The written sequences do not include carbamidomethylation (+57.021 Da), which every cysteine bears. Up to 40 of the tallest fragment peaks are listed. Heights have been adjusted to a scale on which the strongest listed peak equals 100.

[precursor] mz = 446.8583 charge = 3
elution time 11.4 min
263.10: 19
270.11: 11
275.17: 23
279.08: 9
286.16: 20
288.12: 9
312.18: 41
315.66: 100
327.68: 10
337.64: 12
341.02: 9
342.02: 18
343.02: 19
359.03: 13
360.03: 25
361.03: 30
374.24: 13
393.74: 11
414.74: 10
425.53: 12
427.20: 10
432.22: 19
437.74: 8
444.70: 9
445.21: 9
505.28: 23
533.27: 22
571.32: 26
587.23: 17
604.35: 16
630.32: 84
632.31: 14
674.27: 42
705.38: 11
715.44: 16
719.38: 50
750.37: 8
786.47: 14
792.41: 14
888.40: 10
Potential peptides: {"MM[+15.9949]TATLSCDHR": "50%", "M[+15.9949]MTATLSCDHR": "50%"}
Measured neutral mass: 1337.553 Da
Fragment annotation, taking the likeliest candidate:
263.10: 19 [?]
270.11: 11 [?]
275.17: 23 [?]
279.08: 9 [b2]
286.16: 20 [?]
288.12: 9 [?]
312.18: 41 [y2]
315.66: 100 [?]
327.68: 10 [?]
337.64: 12 [y5++]
341.02: 9 [?]
342.02: 18 [?]
343.02: 19 [?]
359.03: 13 [?]
360.03: 25 [?]
361.03: 30 [?]
374.24: 13 [?]
393.74: 11 [?]
414.74: 10 [?]
425.53: 12 [p-CH4SO+++]
427.20: 10 [y3]
432.22: 19 [?]
437.74: 8 [?]
444.70: 9 [y7++]
445.21: 9 [?]
505.28: 23 [?]
533.27: 22 [?]
571.32: 26 [?]
587.23: 17 [y4]
604.35: 16 [?]
630.32: 84 [?]
632.31: 14 [?]
674.27: 42 [y5]
705.38: 11 [?]
715.44: 16 [?]
719.38: 50 [?]
750.37: 8 [?]
786.47: 14 [?]
792.41: 14 [?]
888.40: 10 [y7]
Apparently also in the isolation window: ATDVMVAGK (2+, m/z 446.23): 275.17 y3, 288.12 b3, 374.24 y4, 505.28 y5, 604.35 y6, 719.38 y7

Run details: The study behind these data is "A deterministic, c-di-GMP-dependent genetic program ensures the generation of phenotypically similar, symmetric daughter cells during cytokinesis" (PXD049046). The sample originates from Myxococcus xanthus. Conditions of this sample: material: cells; treatment: biotin 100 µM and cephalexin 35 µg/ml; time: 4 h; medium: 1% CTT liquid medium; extract: streptavidin enrichment of biotinylated proteins, on-bead tryptic digest. The protein sample was treated with trypsin for digestion. Precursors were fragmented using HCD; instrument: Orbitrap Exploris 480.